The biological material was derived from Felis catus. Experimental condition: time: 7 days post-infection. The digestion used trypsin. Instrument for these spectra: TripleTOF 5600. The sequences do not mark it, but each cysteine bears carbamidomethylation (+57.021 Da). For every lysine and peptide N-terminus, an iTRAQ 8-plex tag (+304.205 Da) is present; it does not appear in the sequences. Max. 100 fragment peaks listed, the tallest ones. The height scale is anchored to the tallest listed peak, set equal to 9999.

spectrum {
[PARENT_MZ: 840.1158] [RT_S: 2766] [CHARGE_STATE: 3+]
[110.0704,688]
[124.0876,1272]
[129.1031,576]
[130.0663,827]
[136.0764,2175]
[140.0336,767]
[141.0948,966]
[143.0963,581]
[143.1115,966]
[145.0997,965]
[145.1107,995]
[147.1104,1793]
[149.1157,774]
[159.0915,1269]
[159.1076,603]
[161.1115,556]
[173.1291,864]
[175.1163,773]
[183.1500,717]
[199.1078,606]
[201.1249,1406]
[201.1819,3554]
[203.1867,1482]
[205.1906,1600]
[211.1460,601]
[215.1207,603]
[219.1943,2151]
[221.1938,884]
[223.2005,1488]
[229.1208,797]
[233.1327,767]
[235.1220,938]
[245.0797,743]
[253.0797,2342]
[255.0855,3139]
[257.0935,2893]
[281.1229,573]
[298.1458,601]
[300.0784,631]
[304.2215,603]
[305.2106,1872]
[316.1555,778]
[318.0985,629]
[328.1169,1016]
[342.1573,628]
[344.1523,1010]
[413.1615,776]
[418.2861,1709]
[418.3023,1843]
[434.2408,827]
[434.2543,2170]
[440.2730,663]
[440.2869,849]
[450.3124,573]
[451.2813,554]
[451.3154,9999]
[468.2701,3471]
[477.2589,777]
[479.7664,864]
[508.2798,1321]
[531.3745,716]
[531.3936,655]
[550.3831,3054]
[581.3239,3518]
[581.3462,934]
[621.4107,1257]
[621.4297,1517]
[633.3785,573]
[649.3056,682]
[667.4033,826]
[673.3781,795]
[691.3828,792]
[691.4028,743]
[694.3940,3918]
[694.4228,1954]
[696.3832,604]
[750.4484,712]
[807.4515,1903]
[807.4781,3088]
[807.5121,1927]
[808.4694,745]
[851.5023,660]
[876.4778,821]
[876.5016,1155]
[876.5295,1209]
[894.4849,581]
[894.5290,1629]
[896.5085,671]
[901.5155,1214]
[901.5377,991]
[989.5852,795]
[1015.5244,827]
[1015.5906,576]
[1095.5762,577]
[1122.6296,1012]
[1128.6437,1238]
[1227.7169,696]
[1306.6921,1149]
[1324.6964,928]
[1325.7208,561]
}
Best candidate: EFLLSLDDSVDETEAVK
Chance of being right: 99%
Modifications: only the fixed ones; Chemical formula: C97[13C]14H180N24[15N]2O39; Monoisotopic mass: 2517.3311 Da; Error: -2.2 ppm; Explained intensity: 30%; From protein: Arsenite-resistance protein 2 (SRRT, A0ABI7W8R1); Location: 153-169; Measured neutral mass: 2517.326 Da; Order not shown by the fragments: L6-D7, D8-S9, D11-E12
Identified fragments: 305.2106 cleaved tag, 434.2543 b1, 451.3154 y1, 550.3831 y2, 581.3239 b2, 621.4297 y3, 694.3940 b3, 750.4484 y4, 807.4781 b4, 851.5023 y5, 876.5016 b5-H2O, 894.5290 b5, 989.5852 b6-H2O, 1095.5762 y7, 1122.6296 b7, 1306.6921 b9-H2O, 1324.6964 b9